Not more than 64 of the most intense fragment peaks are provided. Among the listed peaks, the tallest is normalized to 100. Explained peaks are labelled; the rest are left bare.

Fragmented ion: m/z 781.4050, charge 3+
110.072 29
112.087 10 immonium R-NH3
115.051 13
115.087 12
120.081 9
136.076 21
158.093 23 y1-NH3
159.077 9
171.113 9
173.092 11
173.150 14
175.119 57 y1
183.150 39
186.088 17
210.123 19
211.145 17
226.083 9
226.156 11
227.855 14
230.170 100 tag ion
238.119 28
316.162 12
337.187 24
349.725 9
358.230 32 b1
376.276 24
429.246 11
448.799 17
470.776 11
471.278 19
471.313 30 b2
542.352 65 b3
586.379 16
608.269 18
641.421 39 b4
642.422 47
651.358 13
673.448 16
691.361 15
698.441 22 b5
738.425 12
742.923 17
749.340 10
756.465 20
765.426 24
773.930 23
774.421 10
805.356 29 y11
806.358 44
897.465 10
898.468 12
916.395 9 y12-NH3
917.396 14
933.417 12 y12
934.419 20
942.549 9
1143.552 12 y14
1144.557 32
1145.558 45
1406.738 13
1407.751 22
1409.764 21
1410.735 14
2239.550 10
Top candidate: (tmt)-QIAVGGQGSATPLQGGGGGSGGGSR
Probability: 0.90
Chemical formula: C92[13C]4H161N32[15N]O35
Theoretical neutral mass: 2341.1937 Da
Precursor error: -0.2 ppm
Cleavages seen: 9 of 24
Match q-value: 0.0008
Protein match: Brahma-associated protein 111kD (Bap111, Q9BIW6)
Residues: 9-33
Organism: Drosophila melanogaster
Measured neutral mass: 2341.193 Da
Residues the ladder does not order: G6-T11, P12-L13, G15-S24

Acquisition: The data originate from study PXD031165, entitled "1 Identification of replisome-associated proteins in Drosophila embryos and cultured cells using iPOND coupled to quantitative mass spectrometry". Organism: Drosophila melanogaster. Recorded for this sample: extract: iPOND streptavidin pull-down of EdU-labelled nascent chromatin; multiplexed conditions: EdU pulse and thymidine chase replicates. Proteolytic enzyme: trypsin. Frag. method: HCD.